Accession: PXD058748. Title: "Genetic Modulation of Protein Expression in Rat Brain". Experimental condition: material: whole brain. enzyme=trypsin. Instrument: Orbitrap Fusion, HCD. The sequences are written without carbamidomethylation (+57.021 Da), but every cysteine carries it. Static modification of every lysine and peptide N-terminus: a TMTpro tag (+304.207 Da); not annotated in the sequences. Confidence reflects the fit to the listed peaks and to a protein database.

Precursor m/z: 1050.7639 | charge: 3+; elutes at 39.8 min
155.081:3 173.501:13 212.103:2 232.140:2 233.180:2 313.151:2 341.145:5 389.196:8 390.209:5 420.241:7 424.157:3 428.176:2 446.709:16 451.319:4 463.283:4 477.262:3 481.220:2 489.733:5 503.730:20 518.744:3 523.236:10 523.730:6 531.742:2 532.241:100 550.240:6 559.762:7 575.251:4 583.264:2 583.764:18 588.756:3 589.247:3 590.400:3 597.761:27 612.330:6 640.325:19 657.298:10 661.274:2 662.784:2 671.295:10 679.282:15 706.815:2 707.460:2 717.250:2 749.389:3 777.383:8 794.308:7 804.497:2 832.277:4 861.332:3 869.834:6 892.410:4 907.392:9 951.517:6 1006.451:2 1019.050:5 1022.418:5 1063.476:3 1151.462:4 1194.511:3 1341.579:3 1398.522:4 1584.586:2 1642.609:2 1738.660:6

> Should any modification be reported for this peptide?
Nope.

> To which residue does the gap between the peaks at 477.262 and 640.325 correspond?
Taking the difference yields 163.063, in agreement with tyrosine (Y), residue mass 163.063.

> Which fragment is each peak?
155.081,internal PG
212.103,internal PGG
232.140,y(2)
341.145,internal PGGE
389.196,b(4)++
390.209,y(4)
420.241,b(1)
424.157,internal HDNG
428.176,internal PGGES
446.709,b(5)++
477.262,b(2)
503.730,b(6)++
523.236,b(7)-H2O++
523.730,b(7)-NH3++
532.241,b(7)++
550.240,y(5)
588.756,b(8)-H2O++
589.247,b(8)-NH3++
597.761,b(8)++
612.330,a(3)
640.325,b(3)
661.274,y(6)-H2O
662.784,b(9)-NH3++
671.295,b(9)++
679.282,y(6)
706.815,b(10)++
749.389,a(4)
777.383,b(4)
794.308,y(7)
869.834,y(16)++
892.410,b(5)
907.392,y(8)
1006.451,b(6)
1022.418,y(9)
1063.476,b(7)
1151.462,y(10)
1194.511,b(8)
1341.579,b(9)
1398.522,y(12)
1584.586,y(14)
1738.660,y(16)

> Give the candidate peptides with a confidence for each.
1. DGYHDNGMFAPGGESCEDIDECGTGR, 99%

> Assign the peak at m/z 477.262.
m/z 477.262 = b(2); the first 2 residues (DG), charge 1+.